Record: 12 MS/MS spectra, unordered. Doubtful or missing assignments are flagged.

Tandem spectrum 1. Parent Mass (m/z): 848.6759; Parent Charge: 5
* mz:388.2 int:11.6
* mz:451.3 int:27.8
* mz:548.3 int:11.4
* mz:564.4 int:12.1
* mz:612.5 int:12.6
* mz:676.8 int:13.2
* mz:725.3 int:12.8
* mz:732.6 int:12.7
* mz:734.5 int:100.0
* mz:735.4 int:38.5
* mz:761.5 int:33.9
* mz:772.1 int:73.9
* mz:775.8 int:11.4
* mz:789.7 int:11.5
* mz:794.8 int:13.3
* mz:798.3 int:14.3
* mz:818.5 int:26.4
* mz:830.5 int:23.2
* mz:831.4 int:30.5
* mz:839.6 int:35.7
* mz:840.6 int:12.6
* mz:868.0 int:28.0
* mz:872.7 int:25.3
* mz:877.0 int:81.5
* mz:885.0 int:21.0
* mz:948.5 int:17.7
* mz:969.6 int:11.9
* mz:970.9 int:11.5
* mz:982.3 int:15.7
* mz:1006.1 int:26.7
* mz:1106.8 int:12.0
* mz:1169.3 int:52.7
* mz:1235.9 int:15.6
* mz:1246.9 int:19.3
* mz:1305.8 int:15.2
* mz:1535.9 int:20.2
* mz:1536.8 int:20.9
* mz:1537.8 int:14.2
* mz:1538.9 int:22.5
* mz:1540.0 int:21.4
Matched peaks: y1 451.3; y3 734.5; y5^2 612.5; y11^2 885.0; b9^2 772.1; b20^2 1235.9; b27^2 1536.8; b28^3 1169.3; b14^2 or y13^2 970.9; y3 M+1 735.4
Best hit: (tmtpro)-GVQAVMGYK(tmtpro)PGSGVVTASTASSENGAGK(tmtpro)PWK(tmtpro) with an M+1 precursor (probable)

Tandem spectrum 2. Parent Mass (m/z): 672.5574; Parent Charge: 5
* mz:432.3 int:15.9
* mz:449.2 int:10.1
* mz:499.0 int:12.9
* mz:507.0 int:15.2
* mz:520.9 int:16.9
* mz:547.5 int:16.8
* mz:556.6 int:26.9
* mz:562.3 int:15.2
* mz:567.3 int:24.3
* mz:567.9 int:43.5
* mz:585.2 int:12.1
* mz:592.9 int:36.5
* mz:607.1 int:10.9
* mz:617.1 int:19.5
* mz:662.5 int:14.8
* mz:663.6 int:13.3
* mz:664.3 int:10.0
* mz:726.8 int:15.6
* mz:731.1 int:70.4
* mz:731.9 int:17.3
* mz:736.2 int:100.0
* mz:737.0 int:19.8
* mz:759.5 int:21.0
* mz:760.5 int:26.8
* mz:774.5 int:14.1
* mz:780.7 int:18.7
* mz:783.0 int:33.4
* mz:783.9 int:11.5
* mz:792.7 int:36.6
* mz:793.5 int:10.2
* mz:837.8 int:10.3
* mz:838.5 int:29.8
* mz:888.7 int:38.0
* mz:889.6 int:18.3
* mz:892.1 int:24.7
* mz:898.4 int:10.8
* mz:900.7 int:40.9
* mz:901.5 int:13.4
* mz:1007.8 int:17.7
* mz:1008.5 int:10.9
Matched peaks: y4 432.3; y9^2 499.0; y13^2 731.1; y14^2 780.7; y14^3 520.9; y15^2 837.8; y16^2 888.7; y16^3 592.9; b4 774.5; b6^2 507.0; b7^2 556.6; b8^2 607.1; b10^2 736.2; b11^2 792.7; b13^2 900.7; b15^2 1007.8
Best hit: (tmtpro)-LQVEHTVTEEITDVDLVHAQIH(ox)VAEGR (outside chance) or (tmtpro)-LQVEHTVTEEITDVDLVH(ox)AQIHVAEGR (outside chance)
Localization is not certain.

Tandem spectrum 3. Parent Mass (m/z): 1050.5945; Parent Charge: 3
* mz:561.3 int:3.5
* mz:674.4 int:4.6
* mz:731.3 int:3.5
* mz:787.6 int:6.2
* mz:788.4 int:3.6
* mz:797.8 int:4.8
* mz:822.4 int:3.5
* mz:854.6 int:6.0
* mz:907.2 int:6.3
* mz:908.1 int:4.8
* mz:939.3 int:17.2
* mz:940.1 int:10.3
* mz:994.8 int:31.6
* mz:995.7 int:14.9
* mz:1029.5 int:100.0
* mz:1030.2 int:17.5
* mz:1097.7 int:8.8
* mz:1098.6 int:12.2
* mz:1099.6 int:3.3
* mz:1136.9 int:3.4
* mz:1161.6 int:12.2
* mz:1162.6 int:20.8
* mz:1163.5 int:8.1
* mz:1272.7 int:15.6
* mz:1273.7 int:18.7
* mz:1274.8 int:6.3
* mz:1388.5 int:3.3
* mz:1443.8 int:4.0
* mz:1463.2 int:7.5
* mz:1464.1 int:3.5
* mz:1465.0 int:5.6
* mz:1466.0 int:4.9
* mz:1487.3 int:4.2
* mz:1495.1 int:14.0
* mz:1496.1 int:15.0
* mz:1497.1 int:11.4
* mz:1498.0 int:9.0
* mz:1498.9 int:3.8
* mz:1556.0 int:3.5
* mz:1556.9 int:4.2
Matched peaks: y7 731.3; y10 1161.6; y11^2 797.8; y14^2 939.3; b3 561.3; b5 787.6; b7 1029.5; b9 1272.7; b12 1556.0; b13^2 994.8; b5 M+1 788.4; b12 M+1 1556.9
Best hit: (tmtpro)-QGALLLEQDGIIK(tmtpro)PWM(ox)GGEISLR with an M+1 precursor (favoured) or (tmtpro)-QGALLLEQ(deam)DGIIK(tmtpro)PWM(ox)GGEISLR (outside chance)
The 1 Da shift has two readings: isotope or deamidation.

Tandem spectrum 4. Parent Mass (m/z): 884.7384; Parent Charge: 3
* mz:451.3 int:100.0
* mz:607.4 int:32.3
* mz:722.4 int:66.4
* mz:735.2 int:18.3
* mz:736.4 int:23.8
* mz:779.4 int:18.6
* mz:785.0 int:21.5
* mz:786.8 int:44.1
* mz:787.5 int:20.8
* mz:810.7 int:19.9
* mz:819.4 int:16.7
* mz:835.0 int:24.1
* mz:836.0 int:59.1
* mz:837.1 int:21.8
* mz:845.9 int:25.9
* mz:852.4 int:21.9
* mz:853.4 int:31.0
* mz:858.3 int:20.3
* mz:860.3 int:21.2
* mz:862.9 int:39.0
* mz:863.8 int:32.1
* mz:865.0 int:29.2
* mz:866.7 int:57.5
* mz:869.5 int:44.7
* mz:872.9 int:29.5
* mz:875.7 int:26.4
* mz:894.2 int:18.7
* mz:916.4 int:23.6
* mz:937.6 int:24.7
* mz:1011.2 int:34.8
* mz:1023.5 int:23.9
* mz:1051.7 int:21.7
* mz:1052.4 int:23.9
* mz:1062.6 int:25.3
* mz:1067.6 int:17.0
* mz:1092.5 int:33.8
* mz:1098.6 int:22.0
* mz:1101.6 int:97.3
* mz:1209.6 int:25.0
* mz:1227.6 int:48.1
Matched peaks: y1 451.3; y3 607.4; y4 736.4; y11^2 722.4; y12^2 786.8; y15^2 937.6; y16^2 1011.2; y17^2 1067.6; b7 779.4; b11 1209.6; b19^2 1023.5; b21^2 1101.6; b10-H2O 1062.6; b21-H2O^2 1092.5; b8 or b17^2 894.2; b20^2 or a10 1052.4
Best hit: NSESTLFDSVEGDGAMM(ox)EEGVK(tmtpro) (uncertain) or NSESTLFDSVEGDGAM(ox)MEEGVK(tmtpro) (uncertain)
Localization is not certain.

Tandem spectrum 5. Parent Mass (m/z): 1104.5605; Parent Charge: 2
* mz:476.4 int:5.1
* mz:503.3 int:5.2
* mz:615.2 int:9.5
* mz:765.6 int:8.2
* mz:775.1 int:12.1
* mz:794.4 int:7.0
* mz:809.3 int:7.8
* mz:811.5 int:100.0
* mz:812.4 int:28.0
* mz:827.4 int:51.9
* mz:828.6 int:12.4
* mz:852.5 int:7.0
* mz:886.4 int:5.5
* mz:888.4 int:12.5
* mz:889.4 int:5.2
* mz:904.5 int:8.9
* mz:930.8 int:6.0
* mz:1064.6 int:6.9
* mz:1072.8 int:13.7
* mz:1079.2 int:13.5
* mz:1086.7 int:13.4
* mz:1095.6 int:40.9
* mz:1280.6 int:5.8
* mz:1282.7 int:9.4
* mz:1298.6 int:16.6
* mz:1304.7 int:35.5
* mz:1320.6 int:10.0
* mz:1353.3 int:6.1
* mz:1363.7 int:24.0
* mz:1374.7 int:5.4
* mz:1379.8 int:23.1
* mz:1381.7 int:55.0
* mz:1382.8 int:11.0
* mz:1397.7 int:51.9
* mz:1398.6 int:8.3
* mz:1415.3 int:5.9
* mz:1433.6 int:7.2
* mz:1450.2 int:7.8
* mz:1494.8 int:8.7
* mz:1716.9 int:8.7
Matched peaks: no assignments
Best hit: not identified

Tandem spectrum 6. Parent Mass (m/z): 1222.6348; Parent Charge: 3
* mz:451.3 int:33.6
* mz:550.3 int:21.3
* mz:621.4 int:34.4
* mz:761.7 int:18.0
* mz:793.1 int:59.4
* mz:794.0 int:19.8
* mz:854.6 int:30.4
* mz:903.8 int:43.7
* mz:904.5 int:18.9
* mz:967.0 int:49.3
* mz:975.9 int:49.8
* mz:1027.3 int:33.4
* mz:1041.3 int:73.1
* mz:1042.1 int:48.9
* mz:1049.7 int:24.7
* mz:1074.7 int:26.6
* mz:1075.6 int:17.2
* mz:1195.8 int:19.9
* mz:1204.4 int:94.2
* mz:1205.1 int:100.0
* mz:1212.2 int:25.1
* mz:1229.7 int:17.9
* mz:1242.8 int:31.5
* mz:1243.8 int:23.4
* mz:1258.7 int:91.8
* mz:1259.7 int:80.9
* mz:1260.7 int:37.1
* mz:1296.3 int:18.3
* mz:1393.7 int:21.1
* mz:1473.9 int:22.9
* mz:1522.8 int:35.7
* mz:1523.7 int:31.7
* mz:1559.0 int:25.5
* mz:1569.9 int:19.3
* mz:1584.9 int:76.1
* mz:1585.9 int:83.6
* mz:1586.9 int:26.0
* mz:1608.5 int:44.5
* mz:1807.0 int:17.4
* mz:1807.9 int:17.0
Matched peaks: y1 451.3; y2 550.3; y3 621.4; y7 1074.7; y9 1258.7; y12 1584.9; y12^2 793.1; b10 1229.7; b12^2 761.7; b14^2 854.6; b15 1807.0; b15^2 903.8; b17^2 975.9; b18^2 1041.3; b21^2 1204.4; b23^2 1296.3; b26^2 1473.9; b29^2 1608.5; b17-H2O^2 967.0; b21-H2O^2 1195.8; b28^2 or y27-H2O^2 1559.0; y7 M+1 1075.6; y9 M+1 1259.7; y12 M+1 1585.9; b15 M+1 1807.9
Best hit: (tmtpro)-GLGHGAFGEVYEGQ(deam)VSGMPNDPSP(ox)LQVAVK(tmtpro) (probable)

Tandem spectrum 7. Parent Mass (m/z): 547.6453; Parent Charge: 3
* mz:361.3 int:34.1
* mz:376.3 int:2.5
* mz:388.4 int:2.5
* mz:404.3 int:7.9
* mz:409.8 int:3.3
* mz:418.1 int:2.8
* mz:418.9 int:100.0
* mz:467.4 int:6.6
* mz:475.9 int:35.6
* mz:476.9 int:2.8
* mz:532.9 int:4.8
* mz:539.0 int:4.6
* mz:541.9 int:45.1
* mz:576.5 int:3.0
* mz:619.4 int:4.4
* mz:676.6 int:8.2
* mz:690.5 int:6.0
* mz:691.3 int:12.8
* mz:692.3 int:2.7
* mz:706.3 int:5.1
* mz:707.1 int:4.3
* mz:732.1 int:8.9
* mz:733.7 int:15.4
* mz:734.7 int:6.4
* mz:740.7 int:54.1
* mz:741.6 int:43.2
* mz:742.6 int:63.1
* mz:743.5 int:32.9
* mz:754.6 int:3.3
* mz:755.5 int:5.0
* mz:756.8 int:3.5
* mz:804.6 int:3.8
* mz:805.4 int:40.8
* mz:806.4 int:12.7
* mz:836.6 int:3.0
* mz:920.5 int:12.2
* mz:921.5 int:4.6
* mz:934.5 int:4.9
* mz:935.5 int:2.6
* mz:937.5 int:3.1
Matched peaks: y3^2 361.3; y4 836.6; y4^2 418.9; y8^2 619.4; b1 404.3; b3 576.5; b4 690.5; b5 805.4; b6 920.5; b7^2 676.6; b8^2 733.7; a1 376.3; precursor-H2O^3 541.9; b5 M+1 806.4; b6 M+1 921.5
Best hit: (tmtpro)-VTANN(deam)DK(tmtpro)NR (favoured) or (tmtpro)-VTAN(deam)NDK(tmtpro)NR (outside chance)
Localization is not certain.

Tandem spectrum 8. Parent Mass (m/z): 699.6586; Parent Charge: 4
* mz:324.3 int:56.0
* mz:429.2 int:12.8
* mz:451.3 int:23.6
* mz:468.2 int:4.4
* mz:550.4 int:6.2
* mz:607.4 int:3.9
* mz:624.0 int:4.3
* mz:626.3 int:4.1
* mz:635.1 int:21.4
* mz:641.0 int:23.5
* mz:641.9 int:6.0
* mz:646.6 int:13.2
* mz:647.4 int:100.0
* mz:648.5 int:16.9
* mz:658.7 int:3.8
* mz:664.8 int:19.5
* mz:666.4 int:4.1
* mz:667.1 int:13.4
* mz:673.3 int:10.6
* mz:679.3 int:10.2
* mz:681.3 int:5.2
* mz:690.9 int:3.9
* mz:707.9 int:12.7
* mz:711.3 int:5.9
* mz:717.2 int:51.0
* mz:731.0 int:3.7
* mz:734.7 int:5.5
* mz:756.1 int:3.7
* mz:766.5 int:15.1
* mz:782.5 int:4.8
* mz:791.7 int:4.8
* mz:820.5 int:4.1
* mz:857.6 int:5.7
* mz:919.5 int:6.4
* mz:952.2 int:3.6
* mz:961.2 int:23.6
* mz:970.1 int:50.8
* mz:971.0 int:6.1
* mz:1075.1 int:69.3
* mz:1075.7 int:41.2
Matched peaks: y1 451.3; y2 550.4; y3 647.4; y3^2 324.3; y5 857.6; y5^2 429.2; y10^2 664.8; b10^2 734.7; b14^2 919.5; b15^2 970.1; b16^3 679.3; b17^2 1075.1; b17^3 717.2; b15-H2O^2 961.2; y3 M+1 648.5
Best hit: (tmtpro)-LLHYLGHVMVN(deam)GPTTPIPVK(tmtpro) (probable)

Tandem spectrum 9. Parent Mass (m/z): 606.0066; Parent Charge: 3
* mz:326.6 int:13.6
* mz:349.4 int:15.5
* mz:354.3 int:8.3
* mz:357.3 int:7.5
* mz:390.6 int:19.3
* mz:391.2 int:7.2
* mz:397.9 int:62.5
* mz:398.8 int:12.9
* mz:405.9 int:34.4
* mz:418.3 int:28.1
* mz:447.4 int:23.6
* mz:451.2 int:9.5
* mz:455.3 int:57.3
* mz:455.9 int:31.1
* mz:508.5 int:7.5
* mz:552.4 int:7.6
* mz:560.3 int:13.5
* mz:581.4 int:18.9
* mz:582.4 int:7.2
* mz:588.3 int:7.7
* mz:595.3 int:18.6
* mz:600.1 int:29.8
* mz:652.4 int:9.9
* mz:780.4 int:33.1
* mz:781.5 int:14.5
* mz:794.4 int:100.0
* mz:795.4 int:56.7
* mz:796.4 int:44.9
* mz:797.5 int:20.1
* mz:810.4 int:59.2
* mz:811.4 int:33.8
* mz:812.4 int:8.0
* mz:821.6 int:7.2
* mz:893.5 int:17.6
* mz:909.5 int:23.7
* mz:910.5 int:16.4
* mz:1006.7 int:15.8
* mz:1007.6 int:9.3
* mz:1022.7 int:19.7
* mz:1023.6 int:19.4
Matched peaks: y5 560.3; y6^2 357.3; y7 810.4; y7^2 405.9; b2 581.4; b3 652.4; b4 780.4; b5 893.5; b5^2 447.4; b6 1006.7; b7^2 552.4; b12^2 821.6; precursor-H2O^3 600.1; b2 M+1 582.4; b4 M+1 781.5; y7 M+1 811.4; b6 M+1 1007.6
Best hit: (tmtpro)-YIAQLLPH(ox)NEAAR (favoured) or (tmtpro)-YIAQLLP(ox)HNEAAR (outside chance)
Localization is not certain.

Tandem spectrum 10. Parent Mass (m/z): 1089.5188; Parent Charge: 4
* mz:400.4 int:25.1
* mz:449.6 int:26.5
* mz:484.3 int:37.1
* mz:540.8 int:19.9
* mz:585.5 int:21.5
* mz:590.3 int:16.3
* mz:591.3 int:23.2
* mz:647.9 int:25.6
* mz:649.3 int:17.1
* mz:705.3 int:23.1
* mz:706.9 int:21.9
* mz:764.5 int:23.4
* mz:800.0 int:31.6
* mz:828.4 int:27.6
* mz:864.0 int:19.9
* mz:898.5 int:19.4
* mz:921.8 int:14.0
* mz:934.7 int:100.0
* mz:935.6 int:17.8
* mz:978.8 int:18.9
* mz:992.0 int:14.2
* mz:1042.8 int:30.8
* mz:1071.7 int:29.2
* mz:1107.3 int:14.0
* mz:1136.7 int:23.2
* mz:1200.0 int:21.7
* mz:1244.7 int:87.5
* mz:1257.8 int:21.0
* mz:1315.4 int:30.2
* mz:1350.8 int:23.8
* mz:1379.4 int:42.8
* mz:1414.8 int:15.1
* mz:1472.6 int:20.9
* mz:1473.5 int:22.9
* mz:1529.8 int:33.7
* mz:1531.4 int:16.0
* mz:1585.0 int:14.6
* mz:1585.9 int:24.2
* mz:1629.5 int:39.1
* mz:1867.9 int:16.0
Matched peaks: y7^2 590.3; y8^2 647.9; y9^2 705.3; y13 1867.9; y13^2 934.7; y14^2 992.0; y15^2 1042.8; y16^2 1107.3; y17^2 1200.0; y18^2 1257.8; y19^2 1315.4; y21^2 1379.4; y22^2 1414.8; y23^2 1472.6; y24^2 1529.8; y26^2 1629.5; b4 591.3; b6^2 400.4; b7 898.5; b7^2 449.6; b10^2 585.5; b11^2 649.3; b12^2 706.9; b13^2 764.5; b14^2 800.0; b16^2 864.0; b17^2 921.8; b18^2 978.8; b20^2 1136.7; b22^2 1244.7; b26^2 1473.5; b27^2 1531.4; y25-H2O^2 1585.0; y6^2 or b9-H2O^2 540.8; b15^2 or y11^2 828.4; y20^2 or b24^2 1350.8
Best hit: (tmtpro)-ASAGHAVSIAQDDAGADDWETDPDFVN(deam)DVSEK(tmtpro)EQR (probable)

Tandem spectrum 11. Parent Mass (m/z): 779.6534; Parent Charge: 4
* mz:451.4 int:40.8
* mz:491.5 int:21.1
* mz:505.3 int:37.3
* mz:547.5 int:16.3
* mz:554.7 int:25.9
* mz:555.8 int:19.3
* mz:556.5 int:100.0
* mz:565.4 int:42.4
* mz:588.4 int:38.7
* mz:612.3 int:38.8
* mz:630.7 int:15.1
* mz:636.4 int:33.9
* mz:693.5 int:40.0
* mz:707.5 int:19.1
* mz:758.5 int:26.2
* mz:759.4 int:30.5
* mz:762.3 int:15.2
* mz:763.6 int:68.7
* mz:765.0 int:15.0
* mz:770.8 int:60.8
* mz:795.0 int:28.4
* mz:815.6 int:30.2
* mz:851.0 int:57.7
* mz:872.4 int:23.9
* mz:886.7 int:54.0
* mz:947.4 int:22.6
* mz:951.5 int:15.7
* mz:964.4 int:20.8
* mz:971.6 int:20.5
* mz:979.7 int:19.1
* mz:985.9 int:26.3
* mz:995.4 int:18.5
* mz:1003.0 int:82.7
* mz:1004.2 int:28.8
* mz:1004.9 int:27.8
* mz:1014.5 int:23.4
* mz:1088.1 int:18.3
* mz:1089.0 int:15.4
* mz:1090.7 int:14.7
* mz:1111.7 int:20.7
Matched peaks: y1 451.4; y2 588.4; y6 1014.5; y7 1111.7; y7^2 556.5; y14^2 947.4; y15^2 1004.9; y22^3 886.7; b5 758.5; b6 815.6; b7 872.4; b8^2 505.3; b9^2 554.7; b10^2 612.3; b13^2 795.0; b17^2 1003.0; b9-H2O 1090.7
Best hit: (tmtpro)-GPAVEGGHVN(deam)M(ox)AFSQSNPPSELHK(tmtpro) (uncertain) or (tmtpro)-GPAVEGGHVNM(ox)AFSQSNPPSELHK(tmtpro) with an M+1 precursor (outside chance) or (tmtpro)-GPAVEGGHVNM(ox)AFSQSN(deam)PPSELHK(tmtpro) (outside chance)

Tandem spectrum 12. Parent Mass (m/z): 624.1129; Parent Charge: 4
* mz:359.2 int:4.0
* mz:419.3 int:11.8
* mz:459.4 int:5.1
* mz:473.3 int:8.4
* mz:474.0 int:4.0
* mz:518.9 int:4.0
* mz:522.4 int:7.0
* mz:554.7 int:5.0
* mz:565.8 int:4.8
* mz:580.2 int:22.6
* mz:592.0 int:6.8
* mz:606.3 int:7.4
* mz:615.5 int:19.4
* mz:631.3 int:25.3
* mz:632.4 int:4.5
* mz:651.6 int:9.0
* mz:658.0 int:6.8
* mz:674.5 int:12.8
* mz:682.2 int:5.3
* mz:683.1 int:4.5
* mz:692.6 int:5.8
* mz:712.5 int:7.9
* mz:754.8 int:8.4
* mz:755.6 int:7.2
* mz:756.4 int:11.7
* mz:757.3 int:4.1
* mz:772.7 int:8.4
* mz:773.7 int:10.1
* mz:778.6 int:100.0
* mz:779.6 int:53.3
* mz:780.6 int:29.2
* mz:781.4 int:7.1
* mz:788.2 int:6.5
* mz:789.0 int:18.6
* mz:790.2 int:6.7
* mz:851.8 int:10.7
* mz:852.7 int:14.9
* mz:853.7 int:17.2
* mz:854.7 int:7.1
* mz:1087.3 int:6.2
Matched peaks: no assignments
Best hit: no peptide assigned

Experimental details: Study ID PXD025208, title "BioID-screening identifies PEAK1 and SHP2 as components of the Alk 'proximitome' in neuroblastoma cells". In terms of species, the sample is from Homo sapiens. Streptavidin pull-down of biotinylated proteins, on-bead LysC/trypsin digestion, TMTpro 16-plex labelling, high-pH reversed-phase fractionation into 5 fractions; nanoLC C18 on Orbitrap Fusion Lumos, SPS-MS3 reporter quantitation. The sample: strain: neuroblastoma cell line expressing inducible ALK-BirA*; material: cells; extract: streptavidin pull-down of biotinylated proteins. Digestion enzyme: trypsin. Peptides were fragmented with CID and the spectra were recorded on Orbitrap Fusion Lumos. Fragments were measured at unit resolution, so match them within 0.5 m/z.